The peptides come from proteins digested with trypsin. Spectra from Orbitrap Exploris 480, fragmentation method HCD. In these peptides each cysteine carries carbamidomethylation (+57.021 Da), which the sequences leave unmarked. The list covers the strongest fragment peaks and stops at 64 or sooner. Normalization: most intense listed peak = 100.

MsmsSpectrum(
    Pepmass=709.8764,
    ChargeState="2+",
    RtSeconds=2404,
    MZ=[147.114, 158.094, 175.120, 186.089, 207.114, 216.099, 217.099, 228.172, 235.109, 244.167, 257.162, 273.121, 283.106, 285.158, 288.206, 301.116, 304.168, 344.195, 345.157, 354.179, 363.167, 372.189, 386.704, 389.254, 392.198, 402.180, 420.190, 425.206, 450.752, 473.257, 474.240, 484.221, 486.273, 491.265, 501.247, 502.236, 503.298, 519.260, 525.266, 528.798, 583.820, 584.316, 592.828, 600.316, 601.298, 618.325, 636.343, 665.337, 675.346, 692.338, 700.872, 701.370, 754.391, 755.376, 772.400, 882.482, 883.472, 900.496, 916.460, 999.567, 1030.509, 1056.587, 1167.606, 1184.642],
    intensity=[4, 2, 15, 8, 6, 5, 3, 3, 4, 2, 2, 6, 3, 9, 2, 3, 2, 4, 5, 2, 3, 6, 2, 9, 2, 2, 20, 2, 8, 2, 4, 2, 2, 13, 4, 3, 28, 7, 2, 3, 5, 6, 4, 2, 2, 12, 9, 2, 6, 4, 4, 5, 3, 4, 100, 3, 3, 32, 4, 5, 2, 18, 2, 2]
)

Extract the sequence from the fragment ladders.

The precursor at m/z 709.8764 with charge 2+ has a neutral mass of 1417.738 Da.

y ions in order from the C-terminus, measured from water plus a proton (19.018):
y1 175.120: +156.102 = R
y2 288.206: +113.086 = L/I
y3 389.254: +101.048 = T
y4 503.298: +114.044 = N
y5 618.325: +115.027 = a mass that would fit D
y6 675.346: +57.021 = G
y7 772.400: +97.054 = P
y8 900.496: +128.096 = K
y9 999.567: +99.071 = V
y10 1056.587: +57.020 = G
y11 1184.642: +128.055 = Q
From the last y ion to the whole peptide (MH+): 234.10 = a gap consistent with A + Y, or F + S, or H + P

With a proton (1.007) as the starting point, the b ladder from the N-terminus reads:
b2 235.109: +234.102 = a gap consistent with A + Y, or F + S, or H + P
b3 363.167: +128.058 = Q
b4 420.190: +57.023 = G
b5 519.260: +99.070 = V
b? 916.460: +397.200 = an unresolved gap
b? 1030.509: +114.049 = N
How far from the last b ion to MH+ minus water? 370.23 = an unresolved gap

That gives [234.102]QGVKPG[115.027]NTLR; these steps do not settle the rest. L = Leu or Ile.

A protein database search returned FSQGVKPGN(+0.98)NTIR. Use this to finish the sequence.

FS weighs 234.100, for the gap of 234.102.
N(+0.98) weighs 115.027, for the gap of 115.027.
Total: 1417.731 Da calculated, 1417.738 Da from the precursor.

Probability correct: 99%
Peak assignments: 175.120: y1, 288.206: y2, 389.254: y3, 503.298: y4, 618.325: y5, 675.346: y6, 772.400: y7, 386.704: y7^2, 900.496: y8, 450.752: y8^2, 999.567: y9, 1056.587: y10, 528.798: y10^2, 1184.642: y11, 592.828: y11^2, 636.343: y12^2, 235.109: b2, 363.167: b3, 420.190: b4, 519.260: b5, 916.460: b9, 1030.509: b10, 158.094: y1-NH3, 486.273: y4-NH3, 600.316: y5-H2O, 601.298: y5-NH3, 754.391: y7-H2O, 755.376: y7-NH3, 882.482: y8-H2O, 883.472: y8-NH3, 583.820: y11-H2O^2, 584.316: y11-NH3^2, 217.099: b2-H2O, 345.157: b3-H2O, 402.180: b4-H2O, 501.247: b5-H2O, 502.236: b5-NH3, 207.114: a2, 392.198: a4, 491.265: a5, 700.872: precursor-H2O^2, 701.370: precursor-NH3^2, 186.089: int QG, 216.099: int SQ, 228.172: int VK, 273.121: int SQG, 285.158: int QGV, 372.189: int SQGV